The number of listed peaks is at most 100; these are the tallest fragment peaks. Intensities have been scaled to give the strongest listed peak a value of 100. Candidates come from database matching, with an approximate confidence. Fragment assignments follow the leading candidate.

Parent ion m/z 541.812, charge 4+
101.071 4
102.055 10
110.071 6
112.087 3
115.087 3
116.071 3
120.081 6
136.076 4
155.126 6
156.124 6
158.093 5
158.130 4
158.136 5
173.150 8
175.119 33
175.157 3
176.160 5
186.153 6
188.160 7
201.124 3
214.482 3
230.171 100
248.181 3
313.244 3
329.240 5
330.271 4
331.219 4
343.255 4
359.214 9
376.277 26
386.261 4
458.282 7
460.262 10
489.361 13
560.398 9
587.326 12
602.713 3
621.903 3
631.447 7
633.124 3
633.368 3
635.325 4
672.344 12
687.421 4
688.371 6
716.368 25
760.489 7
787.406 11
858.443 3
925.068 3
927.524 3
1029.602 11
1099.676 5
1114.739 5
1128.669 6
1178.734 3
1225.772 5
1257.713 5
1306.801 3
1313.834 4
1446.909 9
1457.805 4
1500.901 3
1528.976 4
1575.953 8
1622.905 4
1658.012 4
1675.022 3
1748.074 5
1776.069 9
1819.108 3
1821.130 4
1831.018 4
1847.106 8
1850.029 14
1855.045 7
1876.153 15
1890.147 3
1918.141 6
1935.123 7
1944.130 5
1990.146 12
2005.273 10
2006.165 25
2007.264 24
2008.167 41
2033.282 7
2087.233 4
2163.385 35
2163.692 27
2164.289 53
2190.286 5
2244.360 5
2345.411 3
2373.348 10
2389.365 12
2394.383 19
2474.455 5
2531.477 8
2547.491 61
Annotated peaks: 376.28 [y1 +K(+229.16)] | 489.36 [y2 +L] | 560.40 [y3 +A] | 1178.73 [y6 +K(+229.16)NM(+15.99)] | 1306.80 [y7 +Q] | 329.24 [b1 +(+229.16)-V] | 458.28 [b2 +E] | 587.33 [b3 +E] | 716.37 [b4 +E] | 787.41 [b5 +A] | 858.44 [b6 +A] | 1457.81 [b9 +QK(+229.16)N] | 1114.74 [y6-CH4SO] | 1313.83 [y8-CH4SO] | 688.37 [a4] | 101.07 [immonium Q] | 102.06 [immonium E] | 230.17 [intact tag]
Best hit: (+229.16)-VEEEAAQK(+229.16)NM(+15.99)ALK(+229.16), fairly confident
PTMs: a TMT 6/10/11-plex tag on the N-terminus, a TMT 6/10/11-plex tag on K8, oxidation on M10 and a TMT 6/10/11-plex tag on K13 | Calculated mass: 2163.2178 Da | Explained intensity: 25% | Backbone bonds with an ion: 11 of 12 | Protein match: Myosin-9 (MYH9, P35579) | Organism: Homo sapiens | Residues whose order the peaks leave open: K8-N9

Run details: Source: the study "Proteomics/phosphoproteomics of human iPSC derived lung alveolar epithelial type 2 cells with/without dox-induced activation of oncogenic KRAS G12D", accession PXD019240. Source organism: Homo sapiens. Sample conditions: strain: iPSC line with NKX2-1 GFP and SFTPC tdTomato reporters; material: iPSC-derived alveolar epithelial type 2 cells; genotype: doxycycline-inducible KRAS G12D in AAVS1; extract: whole proteome; tmt mix: doxycycline vs vehicle. Cleaved with trypsin. The instrument in this experiment was Q Exactive HF-X. Multiply charged fragments may be listed at their singly charged m/z, since the data were charge-deconvoluted.